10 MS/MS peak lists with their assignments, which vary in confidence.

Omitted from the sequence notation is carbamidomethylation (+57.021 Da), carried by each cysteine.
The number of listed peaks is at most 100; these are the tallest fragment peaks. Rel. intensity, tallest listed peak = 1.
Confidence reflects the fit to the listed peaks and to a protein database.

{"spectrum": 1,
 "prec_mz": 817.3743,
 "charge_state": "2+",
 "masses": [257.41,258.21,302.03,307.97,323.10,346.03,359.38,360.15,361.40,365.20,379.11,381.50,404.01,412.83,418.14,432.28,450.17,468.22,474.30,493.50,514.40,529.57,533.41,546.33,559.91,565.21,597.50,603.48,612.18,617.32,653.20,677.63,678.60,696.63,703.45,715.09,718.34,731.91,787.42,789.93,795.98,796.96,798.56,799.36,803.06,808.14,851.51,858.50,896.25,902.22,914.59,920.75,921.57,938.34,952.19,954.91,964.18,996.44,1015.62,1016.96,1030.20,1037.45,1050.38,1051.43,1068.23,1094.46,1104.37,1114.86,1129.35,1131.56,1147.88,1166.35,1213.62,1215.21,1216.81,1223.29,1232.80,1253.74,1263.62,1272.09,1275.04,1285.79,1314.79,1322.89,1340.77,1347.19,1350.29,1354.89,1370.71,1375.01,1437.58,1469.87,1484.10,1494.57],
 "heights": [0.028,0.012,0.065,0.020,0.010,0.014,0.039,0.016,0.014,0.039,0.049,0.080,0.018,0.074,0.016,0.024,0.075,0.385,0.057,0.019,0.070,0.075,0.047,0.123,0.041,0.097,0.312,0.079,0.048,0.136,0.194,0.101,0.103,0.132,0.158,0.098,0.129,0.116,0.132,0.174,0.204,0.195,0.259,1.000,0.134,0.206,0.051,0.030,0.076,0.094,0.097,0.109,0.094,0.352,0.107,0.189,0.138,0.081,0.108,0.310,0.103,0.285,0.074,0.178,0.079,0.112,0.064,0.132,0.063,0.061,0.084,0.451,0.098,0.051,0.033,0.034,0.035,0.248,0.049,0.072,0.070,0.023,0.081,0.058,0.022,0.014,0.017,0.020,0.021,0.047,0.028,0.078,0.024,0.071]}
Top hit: DFQEYLAAVESSM[Oxidation]K
Probability: 95%
Formula: C71H108N16O26S; Precursor error: -0.1 ppm; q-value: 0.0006; Observed mass: 1632.734 Da; Residues the ladder does not order: D1-A8, M13-K14
Interpreted peaks:
  450.17 y4-H2O
  468.22 y4
  597.50 y5
  938.34 b8
  1037.45 b9
  1166.35 b10
  1253.74 b11
  1340.77 b12

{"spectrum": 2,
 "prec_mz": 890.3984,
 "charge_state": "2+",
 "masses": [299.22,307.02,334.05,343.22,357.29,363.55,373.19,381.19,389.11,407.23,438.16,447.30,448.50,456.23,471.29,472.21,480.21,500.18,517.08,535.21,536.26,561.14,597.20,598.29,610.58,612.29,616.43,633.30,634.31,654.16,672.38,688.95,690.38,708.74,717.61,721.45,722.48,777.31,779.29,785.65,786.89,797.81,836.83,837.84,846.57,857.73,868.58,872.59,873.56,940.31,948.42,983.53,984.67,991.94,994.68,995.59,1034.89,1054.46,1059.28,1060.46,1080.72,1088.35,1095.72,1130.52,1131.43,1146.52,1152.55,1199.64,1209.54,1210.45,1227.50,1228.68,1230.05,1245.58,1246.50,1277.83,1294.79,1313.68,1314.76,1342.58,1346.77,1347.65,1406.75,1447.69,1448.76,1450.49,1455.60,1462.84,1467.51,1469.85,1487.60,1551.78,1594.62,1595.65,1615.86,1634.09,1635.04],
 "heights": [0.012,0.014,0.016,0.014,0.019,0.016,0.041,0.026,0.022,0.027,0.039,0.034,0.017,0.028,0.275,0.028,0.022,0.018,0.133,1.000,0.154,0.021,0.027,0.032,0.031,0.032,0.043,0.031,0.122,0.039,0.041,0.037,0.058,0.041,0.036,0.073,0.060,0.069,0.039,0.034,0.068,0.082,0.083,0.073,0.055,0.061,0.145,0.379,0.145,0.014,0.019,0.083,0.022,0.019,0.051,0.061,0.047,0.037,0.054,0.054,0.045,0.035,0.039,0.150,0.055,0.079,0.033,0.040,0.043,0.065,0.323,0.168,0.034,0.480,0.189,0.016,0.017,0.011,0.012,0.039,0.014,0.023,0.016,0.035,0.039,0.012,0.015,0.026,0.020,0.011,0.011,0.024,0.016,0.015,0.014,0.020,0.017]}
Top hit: GQFTTDFDFSVPGSM[Oxidation]K
Probability: 99%
Formula: C79H114N18O27S; Precursor error: +0.1 ppm; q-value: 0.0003; Observed mass: 1778.782 Da; Residues the ladder does not order: G1-Q2, V11-P12, S14-K16
Interpreted peaks:
  381.19 y3
  438.16 y4
  535.21 y5 or b5
  616.43 y6-H2O
  633.30 b6-NH3
  634.31 y6
  721.45 y7
  779.29 b7-H2O
  797.81 y14(2+)
  868.58 y8
  983.53 y9
  984.67 y9 M+1
  1130.52 y10
  1131.43 y10 M+1
  1146.52 b10
  1227.50 b11-H2O
  1228.68 b11-H2O M+1
  1245.58 y11
  1246.50 y11 M+1
  1342.58 b12
  1447.69 y13
  1448.76 y13 M+1

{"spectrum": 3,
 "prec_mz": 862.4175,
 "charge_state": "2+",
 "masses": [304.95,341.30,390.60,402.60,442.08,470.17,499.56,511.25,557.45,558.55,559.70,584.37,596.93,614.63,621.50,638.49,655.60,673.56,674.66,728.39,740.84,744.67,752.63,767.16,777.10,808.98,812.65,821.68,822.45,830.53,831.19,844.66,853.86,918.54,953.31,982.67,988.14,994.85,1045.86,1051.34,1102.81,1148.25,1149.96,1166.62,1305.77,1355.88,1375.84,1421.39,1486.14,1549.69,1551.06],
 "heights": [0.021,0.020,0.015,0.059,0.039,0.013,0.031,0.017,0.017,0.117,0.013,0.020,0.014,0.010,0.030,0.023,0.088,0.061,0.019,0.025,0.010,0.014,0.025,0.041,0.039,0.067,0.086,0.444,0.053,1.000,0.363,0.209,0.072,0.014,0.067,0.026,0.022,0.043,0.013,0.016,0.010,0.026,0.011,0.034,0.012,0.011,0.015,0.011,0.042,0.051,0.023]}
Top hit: STTQELM[Oxidation]EDDRVKR
Probability: 90%
Formula: C68H118N22O28S; Precursor error: -0.1 ppm; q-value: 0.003; Observed mass: 1722.820 Da; Residues the ladder does not order: S1-D9, V12-R14
Interpreted peaks:
  402.60 y3
  558.55 y4
  559.70 y4 M+1
  655.60 y5-H2O
  673.56 y5
  674.66 y5 M+1
  918.54 b8-H2O
  1166.62 b10

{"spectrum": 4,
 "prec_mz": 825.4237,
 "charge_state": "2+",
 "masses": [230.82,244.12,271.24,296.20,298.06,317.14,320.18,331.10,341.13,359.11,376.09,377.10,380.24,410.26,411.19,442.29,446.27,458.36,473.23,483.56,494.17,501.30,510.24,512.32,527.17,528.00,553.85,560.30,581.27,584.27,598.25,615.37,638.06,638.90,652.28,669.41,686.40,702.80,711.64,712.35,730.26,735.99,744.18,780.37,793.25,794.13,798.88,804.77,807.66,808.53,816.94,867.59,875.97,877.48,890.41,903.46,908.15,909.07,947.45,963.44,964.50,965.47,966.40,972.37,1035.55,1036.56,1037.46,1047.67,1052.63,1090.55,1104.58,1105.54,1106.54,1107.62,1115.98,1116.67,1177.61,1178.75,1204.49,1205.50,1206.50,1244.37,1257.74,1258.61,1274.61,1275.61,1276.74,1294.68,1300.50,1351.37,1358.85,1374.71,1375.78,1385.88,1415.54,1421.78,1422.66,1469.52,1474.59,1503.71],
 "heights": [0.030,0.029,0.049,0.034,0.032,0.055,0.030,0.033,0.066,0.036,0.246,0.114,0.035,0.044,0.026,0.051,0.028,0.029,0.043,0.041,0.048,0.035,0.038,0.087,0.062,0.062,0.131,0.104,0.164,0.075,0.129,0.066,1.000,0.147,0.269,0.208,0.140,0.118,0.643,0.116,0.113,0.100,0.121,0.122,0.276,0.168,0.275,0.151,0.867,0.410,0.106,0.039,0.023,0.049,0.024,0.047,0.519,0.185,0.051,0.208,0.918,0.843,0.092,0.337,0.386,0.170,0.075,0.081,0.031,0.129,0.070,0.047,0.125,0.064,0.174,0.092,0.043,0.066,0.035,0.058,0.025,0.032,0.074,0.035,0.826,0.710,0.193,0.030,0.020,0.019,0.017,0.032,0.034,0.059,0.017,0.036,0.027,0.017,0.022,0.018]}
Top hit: NNFPAAAPHAVNGLEK
Probability: 99%
Formula: C73H112N22O22; Precursor error: +0.4 ppm; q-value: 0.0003; Observed mass: 1648.833 Da; Residues the ladder does not order: A10-V11, G13-L14
Interpreted peaks:
  359.11 b3-NH3
  376.09 b3
  446.27 y4
  473.23 b4
  527.17 b5-NH3
  553.85 y11(2+)
  560.30 y5
  598.25 b6-NH3
  615.37 b6
  638.06 y13(2+)
  669.41 b7-NH3
  686.40 b7
  711.64 y14(2+)
  712.35 y7-H2O
  730.26 y7
  867.59 y8
  903.46 b9-NH3
  947.45 y9-NH3
  963.44 a10
  964.50 y9
  1035.55 y10
  1036.56 y10 M+1
  1090.55 b11
  1106.54 y11
  1107.62 y11 M+1
  1177.61 y12
  1204.49 b12
  1257.74 y13-NH3
  1258.61 y13-NH3 M+1
  1274.61 y13
  1275.61 y13 M+1
  1374.71 b14
  1375.78 b14 M+1
  1421.78 y14
  1422.66 y14 M+1
  1503.71 b15

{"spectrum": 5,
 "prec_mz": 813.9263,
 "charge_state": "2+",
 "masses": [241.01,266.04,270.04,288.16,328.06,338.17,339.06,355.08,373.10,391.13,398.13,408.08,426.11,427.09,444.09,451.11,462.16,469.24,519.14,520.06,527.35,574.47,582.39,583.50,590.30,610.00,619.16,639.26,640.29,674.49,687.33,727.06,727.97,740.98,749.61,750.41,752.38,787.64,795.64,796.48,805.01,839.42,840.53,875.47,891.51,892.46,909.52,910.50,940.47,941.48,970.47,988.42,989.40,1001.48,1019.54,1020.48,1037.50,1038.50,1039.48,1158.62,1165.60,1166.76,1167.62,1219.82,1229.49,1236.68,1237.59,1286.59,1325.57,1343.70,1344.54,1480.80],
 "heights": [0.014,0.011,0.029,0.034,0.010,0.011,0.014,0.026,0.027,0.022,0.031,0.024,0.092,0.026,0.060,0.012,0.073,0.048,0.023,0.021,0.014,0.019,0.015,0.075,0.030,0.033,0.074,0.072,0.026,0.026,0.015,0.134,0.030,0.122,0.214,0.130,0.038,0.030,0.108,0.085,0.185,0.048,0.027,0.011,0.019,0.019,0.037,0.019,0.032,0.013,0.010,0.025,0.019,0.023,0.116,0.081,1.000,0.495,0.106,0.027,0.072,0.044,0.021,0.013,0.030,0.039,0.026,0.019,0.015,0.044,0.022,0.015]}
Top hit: SSSEAKPTSLGLAGGHK
Probability: 99%
Formula: C68H115N21O25; Precursor error: +0.5 ppm; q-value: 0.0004; Observed mass: 1625.838 Da; Residues the ladder does not order: S3-E4, G11-L12
Interpreted peaks:
  373.10 b4-H2O
  391.13 b4
  398.13 y4
  444.09 b5-H2O
  462.16 b5
  469.24 y5
  583.50 y12(2+)
  590.30 b6
  639.26 y7
  640.29 y7 M+1
  687.33 b7
  727.06 y15(2+)
  740.98 b16(2+)
  752.38 y8
  805.01 p-H2O(2+)
  839.42 y9
  840.53 y9 M+1
  940.47 y10
  941.48 y10 M+1
  970.47 b10-H2O
  988.42 b10
  989.40 b10 M+1
  1019.54 y11-H2O
  1037.50 y11
  1038.50 y11 M+1
  1158.62 b12
  1165.60 y12
  1166.76 y12 M+1
  1229.49 b13
  1236.68 y13
  1237.59 y13 M+1
  1286.59 b14
  1343.70 b15
  1344.54 b15 M+1

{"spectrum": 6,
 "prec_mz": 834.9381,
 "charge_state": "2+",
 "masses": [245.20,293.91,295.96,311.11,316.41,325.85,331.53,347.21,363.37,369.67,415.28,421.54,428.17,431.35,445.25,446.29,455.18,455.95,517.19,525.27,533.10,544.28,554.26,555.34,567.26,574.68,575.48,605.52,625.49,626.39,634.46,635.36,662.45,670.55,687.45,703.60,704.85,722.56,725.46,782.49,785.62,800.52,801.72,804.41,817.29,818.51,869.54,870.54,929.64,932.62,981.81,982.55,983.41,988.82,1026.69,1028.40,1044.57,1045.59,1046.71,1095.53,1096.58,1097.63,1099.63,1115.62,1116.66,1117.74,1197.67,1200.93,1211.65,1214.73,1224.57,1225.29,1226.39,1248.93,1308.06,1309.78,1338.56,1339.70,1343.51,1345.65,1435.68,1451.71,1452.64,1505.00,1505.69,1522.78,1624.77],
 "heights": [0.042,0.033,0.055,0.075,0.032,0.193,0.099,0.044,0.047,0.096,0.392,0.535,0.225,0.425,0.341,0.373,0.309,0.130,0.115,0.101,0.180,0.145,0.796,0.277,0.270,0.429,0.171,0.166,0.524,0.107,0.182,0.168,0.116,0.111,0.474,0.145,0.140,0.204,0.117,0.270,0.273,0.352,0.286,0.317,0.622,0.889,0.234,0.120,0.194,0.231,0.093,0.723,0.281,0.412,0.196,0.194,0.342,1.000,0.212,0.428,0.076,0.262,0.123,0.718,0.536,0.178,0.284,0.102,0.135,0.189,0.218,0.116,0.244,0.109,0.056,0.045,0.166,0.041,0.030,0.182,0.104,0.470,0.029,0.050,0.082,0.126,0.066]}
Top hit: LMNTNLIFIM[Oxidation]VESK
Probability: 99%
Formula: C74H125N17O22S2; Precursor error: -0.6 ppm; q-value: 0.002; Observed mass: 1667.862 Da; Residues the ladder does not order: L1-M2, N3-T4, I9-V11
Interpreted peaks:
  245.20 b2
  363.37 y3
  605.52 y10(2+)
  670.55 b6-NH3
  687.45 b6
  722.56 y6
  782.49 b7-H2O
  800.52 b7
  869.54 y7
  870.54 y7 M+1
  929.64 b8-H2O
  982.55 y8
  983.41 y8 M+1
  1095.53 y9
  1096.58 y9 M+1
  1435.68 b12
  1505.00 b13-H2O
  1505.69 b13-NH3
  1522.78 b13

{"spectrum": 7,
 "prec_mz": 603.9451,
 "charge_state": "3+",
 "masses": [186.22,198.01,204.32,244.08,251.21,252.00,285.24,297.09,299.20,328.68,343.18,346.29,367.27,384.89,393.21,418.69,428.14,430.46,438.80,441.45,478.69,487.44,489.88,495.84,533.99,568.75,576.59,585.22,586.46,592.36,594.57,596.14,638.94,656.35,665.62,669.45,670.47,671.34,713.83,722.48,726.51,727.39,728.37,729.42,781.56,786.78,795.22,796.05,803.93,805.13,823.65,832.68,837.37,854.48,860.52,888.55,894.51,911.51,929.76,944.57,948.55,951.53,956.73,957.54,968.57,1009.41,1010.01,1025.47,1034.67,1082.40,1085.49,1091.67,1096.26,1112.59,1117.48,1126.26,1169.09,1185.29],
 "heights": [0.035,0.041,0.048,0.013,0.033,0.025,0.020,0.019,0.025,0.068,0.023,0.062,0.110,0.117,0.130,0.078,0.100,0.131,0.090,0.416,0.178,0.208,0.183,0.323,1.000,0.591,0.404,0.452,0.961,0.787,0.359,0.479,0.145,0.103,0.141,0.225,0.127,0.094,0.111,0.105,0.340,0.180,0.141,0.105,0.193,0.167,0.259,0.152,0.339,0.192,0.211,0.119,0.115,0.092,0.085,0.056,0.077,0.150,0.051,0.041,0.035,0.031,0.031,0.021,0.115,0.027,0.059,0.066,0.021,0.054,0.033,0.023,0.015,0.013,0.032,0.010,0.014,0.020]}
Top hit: SYDFIMPNSSVHNNGK
Probability: 85%
Formula: C78H116N22O26S; Precursor error: -0.9 ppm; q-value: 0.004; Observed mass: 1808.813 Da; Residues the ladder does not order: S1-Y2, D3-P7, S9-V11, H12-N14
Interpreted peaks:
  186.22 y2-H2O
  204.32 y2
  251.21 b2
  285.24 y5(2+)
  478.69 y9(2+)
  713.83 y13-H2O(2+)
  803.93 b14(2+)
  823.65 b15-H2O(2+)
  832.68 b15(2+)
  854.48 b7
  968.57 b8

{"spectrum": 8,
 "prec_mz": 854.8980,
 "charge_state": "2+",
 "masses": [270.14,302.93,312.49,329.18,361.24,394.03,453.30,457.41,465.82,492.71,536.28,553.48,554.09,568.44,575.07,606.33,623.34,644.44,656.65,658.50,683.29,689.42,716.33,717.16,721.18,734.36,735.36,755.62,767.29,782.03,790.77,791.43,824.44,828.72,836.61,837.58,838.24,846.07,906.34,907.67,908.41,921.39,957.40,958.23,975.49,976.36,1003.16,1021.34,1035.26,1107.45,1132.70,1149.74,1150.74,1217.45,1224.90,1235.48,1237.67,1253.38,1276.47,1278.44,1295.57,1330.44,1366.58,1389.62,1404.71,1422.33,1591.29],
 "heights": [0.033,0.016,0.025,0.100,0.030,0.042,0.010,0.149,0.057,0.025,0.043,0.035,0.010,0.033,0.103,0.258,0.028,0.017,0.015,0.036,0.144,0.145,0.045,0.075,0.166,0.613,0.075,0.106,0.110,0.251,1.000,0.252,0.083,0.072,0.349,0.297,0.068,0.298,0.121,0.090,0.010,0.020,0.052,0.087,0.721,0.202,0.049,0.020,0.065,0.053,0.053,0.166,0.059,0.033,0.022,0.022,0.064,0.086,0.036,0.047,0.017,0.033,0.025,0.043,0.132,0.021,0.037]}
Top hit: KASGSENEGDYNPGRK
Probability: 99%
Formula: C69H109N23O28; Precursor error: +0.1 ppm; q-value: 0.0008; Observed mass: 1707.781 Da; Residues the ladder does not order: S3-G4, S5-E6, N7-E8, G9-D10, Y11-N12, P13-K16
Interpreted peaks:
  270.14 b3-NH3
  457.41 y4
  553.48 y5-H2O
  683.29 y12(2+)
  716.33 y6-H2O
  734.36 y6
  735.36 y6 M+1
  755.62 y14(2+)
  782.03 b15(2+) or y15-H2O(2+)
  790.77 y15(2+)
  846.07 p-H2O(2+)
  906.34 y8
  957.40 b10-H2O
  975.49 b10
  976.36 b10 M+1
  1132.70 y10-NH3
  1149.74 y10
  1150.74 y10 M+1
  1235.48 b12-NH3
  1389.62 b14-NH3
  1404.71 y13-H2O

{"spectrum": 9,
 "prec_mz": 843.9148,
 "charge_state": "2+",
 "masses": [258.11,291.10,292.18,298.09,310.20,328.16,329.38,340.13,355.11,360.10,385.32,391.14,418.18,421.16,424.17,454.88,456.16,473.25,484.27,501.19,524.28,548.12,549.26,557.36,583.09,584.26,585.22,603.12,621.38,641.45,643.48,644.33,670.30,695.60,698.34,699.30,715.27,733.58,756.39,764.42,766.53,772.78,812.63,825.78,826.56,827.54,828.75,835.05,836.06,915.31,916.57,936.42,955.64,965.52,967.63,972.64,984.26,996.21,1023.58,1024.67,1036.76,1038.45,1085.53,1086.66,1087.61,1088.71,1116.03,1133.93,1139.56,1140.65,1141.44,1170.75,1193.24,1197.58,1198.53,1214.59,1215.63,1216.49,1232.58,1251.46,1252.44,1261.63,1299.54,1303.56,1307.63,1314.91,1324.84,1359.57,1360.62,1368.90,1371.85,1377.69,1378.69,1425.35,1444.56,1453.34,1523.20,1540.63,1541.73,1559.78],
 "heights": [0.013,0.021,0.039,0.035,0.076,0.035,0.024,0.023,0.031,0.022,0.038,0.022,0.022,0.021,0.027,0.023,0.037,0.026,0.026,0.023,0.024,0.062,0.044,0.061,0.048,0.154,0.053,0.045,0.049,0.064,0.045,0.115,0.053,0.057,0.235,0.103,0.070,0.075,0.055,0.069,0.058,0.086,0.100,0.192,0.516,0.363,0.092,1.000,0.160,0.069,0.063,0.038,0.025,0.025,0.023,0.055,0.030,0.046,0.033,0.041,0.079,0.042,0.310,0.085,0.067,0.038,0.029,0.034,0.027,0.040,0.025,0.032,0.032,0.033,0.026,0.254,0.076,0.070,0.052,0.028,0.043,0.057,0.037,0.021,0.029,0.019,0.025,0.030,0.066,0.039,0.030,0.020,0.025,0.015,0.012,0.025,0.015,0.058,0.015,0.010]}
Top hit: ENTKEGLAELYEYK
Probability: 90%
Formula: C75H115N17O27; Precursor error: +0.1 ppm; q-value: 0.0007; Observed mass: 1685.815 Da; Residues the ladder does not order: E1-K4, G6-E9, L10-E12
Interpreted peaks:
  292.18 y2-H2O
  310.20 y2
  328.16 b3-NH3
  421.16 y3-H2O
  456.16 b4-NH3
  473.25 b4
  584.26 b5-H2O or y4-H2O
  698.34 y5-NH3
  699.30 y5-NH3 M+1
  715.27 y5
  835.05 p-H2O(2+)
  1085.53 y9
  1086.66 y9 M+1
  1197.58 y10-NH3
  1198.53 y10-NH3 M+1
  1214.59 y10
  1215.63 y10 M+1
  1359.57 b12-H2O
  1360.62 b12-NH3
  1377.69 b12
  1540.63 b13
  1541.73 b13 M+1

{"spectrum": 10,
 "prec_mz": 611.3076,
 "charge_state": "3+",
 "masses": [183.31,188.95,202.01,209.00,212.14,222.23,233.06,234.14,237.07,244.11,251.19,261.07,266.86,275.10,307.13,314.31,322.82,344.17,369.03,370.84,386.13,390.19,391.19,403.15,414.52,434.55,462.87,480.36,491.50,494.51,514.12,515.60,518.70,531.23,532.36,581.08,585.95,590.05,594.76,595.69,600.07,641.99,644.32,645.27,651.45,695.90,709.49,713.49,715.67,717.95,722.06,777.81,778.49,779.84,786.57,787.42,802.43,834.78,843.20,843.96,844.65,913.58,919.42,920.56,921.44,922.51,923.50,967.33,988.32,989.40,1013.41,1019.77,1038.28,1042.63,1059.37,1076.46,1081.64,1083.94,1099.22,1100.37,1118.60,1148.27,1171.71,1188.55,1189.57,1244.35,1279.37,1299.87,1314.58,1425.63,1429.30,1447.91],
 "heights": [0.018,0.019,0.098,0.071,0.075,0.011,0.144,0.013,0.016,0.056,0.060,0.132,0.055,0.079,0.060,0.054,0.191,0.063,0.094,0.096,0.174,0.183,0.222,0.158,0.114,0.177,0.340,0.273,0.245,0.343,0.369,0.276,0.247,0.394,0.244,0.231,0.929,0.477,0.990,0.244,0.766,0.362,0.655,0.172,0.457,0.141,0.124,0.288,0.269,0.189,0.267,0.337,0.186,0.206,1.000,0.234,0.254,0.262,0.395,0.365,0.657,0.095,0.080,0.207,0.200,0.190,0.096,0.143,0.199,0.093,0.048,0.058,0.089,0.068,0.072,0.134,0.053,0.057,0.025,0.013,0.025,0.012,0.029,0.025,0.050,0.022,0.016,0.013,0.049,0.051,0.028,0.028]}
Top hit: FLGGRLAM[Oxidation]M[Oxidation]LGFTEEK
Probability: 35%
Observed mass: 1830.901 Da
Interpreted peaks:
  233.06 a2
  261.07 b2
  322.82 b6(2+)
  531.23 b5
  590.05 b11(2+)
  594.76 y10(2+)
  644.32 b6
  645.27 b6 M+1
  651.45 y11(2+)
  786.57 y14(2+)
  843.20 y15(2+) or b15(2+)
  1188.55 y10

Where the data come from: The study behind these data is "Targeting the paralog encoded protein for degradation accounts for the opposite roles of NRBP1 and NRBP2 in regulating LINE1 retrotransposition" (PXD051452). The sample was obtained from Homo sapiens. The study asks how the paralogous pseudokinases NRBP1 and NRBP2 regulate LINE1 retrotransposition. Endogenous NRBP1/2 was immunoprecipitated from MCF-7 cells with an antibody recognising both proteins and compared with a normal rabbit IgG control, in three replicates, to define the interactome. Enzyme: trypsin. Fragments were measured at unit resolution, so match them within 0.5 m/z.